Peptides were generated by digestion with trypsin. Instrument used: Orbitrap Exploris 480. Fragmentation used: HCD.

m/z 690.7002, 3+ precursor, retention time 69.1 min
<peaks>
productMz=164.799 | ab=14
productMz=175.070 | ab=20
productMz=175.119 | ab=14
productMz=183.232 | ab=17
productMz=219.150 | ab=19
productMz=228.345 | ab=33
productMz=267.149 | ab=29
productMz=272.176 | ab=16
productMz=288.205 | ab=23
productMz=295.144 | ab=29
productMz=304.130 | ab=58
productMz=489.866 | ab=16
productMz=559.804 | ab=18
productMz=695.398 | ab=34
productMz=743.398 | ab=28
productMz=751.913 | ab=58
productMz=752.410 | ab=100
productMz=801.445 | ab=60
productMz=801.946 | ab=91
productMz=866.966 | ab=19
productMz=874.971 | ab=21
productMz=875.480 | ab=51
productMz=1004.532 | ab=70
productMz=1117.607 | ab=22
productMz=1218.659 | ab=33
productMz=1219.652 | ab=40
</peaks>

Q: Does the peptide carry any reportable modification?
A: Yes, the following: carbamidomethylation on C15.

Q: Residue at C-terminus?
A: R (arginine).

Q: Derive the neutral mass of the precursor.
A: 2069.079 Da, calculated as (m/z − 1.00728) × 3.

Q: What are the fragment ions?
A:
752.41 → y14 2+ iso1
801.95 → y15 2+ iso1
1004.53 → y9
801.45 → y15 2+
304.13 → b3-H2O
751.91 → y14 2+
1219.65 → y11 iso1
1218.66 → y11
295.14 → int(FF)
267.15 → int(FF-CO)
743.40 → y14-NH3 2+
288.21 → y2
1117.61 → y10
874.97 → y16 2+
175.07 → b2
175.12 → y1

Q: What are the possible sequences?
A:
- SSFFVNGLTLGGQKC[+57.0215]SVIR	0.99

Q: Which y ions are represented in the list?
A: y1, y2, y9, y10, y11, y14, y15 and y16.

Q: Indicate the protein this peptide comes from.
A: Profilin-1 (Pfn1, P62962), residues 57 to 75.

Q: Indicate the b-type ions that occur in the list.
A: b2.